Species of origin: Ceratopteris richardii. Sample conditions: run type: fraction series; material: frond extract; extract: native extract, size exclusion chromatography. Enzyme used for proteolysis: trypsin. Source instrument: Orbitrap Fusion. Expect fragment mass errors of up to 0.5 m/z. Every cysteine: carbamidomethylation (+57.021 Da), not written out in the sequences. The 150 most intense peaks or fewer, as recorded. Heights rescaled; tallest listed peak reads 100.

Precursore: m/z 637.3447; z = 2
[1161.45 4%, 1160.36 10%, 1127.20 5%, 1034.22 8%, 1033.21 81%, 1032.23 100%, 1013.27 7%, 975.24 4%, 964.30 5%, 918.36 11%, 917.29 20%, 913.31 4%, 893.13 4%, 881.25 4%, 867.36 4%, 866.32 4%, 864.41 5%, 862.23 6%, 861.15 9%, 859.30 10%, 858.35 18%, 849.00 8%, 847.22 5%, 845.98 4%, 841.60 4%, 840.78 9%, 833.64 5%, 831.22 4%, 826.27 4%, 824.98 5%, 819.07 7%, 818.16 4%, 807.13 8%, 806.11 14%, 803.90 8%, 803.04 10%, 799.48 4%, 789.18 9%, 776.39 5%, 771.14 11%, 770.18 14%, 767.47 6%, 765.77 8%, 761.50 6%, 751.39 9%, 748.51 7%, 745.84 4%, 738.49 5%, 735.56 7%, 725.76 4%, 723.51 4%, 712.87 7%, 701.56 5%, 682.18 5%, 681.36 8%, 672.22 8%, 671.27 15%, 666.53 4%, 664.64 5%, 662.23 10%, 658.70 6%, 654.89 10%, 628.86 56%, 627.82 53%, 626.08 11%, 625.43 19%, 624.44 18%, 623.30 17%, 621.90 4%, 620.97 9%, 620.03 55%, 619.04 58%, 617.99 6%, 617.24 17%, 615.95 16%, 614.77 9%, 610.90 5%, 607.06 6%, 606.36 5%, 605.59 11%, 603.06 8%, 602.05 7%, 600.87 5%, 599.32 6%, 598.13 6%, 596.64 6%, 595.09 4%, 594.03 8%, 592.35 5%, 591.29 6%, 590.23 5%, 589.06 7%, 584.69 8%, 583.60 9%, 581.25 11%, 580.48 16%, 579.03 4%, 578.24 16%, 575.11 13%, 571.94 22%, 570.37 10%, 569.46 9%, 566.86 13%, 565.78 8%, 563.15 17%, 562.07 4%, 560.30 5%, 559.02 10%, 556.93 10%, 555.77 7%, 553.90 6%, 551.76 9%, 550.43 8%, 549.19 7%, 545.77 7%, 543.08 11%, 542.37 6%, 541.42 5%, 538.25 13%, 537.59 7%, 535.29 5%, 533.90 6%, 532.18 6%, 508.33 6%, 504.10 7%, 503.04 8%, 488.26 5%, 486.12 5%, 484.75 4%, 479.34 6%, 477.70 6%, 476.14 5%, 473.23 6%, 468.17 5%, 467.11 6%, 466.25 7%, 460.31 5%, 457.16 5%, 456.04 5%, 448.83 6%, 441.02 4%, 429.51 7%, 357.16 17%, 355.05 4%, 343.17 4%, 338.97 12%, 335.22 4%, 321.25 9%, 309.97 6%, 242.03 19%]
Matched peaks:
| m/z | ion |
|---|---|
| 309.97 | y2+ +YK |
| 457.16 | y3+ +F |
| 570.37 | y4+ +L |
| 671.27 | y5+ +T |
| 770.18 | y6+ +V |
| 917.29 | y7+ +F |
| 1032.23 | y8+ +D |
| 1160.36 | y9+ +Q |
| 242.03 | b2+ +IQ |
| 357.16 | b3+ +D |
| 964.30 | b8+ |
| 338.97 | b3-H2O+ |
| 486.12 | b4-H2O+ |
| 476.14 | a4+ |
| 672.22 | y5+ isotope |
| 918.36 | y7+ isotope |
| 1033.21 | y8+ isotope |
| 1161.45 | y9+ isotope |
Top candidate: IQDFVTLFYK [99%]
Calculated monoisotopic mass: 1272.6754 Da
Error: -0.5 ppm
Share of listed intensity explained: 23%
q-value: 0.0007
Neutral mass: 1272.675 Da